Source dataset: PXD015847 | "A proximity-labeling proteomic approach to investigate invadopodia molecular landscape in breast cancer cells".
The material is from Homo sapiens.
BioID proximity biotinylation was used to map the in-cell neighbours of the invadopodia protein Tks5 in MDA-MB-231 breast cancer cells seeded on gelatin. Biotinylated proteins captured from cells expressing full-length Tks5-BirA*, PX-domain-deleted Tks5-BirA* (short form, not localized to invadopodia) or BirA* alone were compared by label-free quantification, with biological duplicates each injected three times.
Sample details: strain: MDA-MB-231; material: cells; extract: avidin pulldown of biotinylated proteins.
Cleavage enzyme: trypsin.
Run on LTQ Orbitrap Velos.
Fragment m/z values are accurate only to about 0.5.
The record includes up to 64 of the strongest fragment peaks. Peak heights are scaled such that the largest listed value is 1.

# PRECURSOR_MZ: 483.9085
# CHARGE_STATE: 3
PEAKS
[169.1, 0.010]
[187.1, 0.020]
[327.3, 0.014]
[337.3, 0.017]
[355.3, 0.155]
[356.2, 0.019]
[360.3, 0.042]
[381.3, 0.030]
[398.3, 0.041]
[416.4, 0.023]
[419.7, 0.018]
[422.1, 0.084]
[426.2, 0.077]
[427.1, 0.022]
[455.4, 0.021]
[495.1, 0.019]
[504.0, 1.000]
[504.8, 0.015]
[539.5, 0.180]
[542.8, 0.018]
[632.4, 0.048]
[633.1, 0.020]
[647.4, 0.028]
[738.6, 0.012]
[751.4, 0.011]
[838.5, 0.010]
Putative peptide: EGWAPASYIDK[Carbamidomethyl]R (confidence 0.65) or EGWAPASYID[Carbamidomethyl]KR (confidence 0.10)
Matched peaks for the first candidate: 187.1 (b2) | 355.3 (b3-H2O) | 356.2 (b3-H2O isotope) | 360.3 (y2) | 422.1 (y10³⁺) | 426.2 (b4-H2O) | 427.1 (b4-H2O isotope) | 455.4 (y7²⁺) | 504.0 (y8²⁺) | 539.5 (y9²⁺) | 632.4 (y10²⁺) | 838.5 (y6)